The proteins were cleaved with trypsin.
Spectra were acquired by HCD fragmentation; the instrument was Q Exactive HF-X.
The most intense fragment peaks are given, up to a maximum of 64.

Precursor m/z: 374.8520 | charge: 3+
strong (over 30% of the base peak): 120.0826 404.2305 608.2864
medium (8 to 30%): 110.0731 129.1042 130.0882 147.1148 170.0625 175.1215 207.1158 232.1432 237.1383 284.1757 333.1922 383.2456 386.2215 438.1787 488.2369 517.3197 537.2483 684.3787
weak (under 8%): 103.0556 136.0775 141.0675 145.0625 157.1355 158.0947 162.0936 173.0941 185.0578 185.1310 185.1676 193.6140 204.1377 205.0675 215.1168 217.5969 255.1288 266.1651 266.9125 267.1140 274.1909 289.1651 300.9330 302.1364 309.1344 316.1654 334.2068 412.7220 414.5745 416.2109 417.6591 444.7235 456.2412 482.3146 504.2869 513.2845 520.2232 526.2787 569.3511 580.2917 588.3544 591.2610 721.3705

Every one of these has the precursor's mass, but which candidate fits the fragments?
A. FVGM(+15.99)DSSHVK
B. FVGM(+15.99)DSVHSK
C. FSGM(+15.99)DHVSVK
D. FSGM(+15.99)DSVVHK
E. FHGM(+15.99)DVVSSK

Answer: D
In terms of matched b and y ions, the counts are 3 for A, 2 for B, 6 for C, 9 for D and 2 for E.

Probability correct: 0.99
Annotation: 120.0826: F immonium, 110.0731: H immonium, 129.1042: y1-H2O, 147.1148: y1, 284.1757: y2, 684.3787: y6, 383.2456: y3, 130.0882: y1-NH3, 207.1158: a2, 488.2369: y9++, 444.7235: y8++, 456.2412: y9-CH4SO++, 266.1651: y2-H2O, 412.7220: y8-CH4SO++, 569.3511: y5, 482.3146: y4, 416.2109: y7++, 302.1364: internal-DSV
Another precursor seems to contribute: NGHEVAIATGR/3 at m/z 375.54, with 175.1215: y1, 232.1432: y2, 309.1344: b3, 333.1922: y3, 404.2305: y4, 438.1787: b4, 517.3197: y5, 537.2483: b5, 588.3544: y6, 608.2864: b6, 721.3705: b7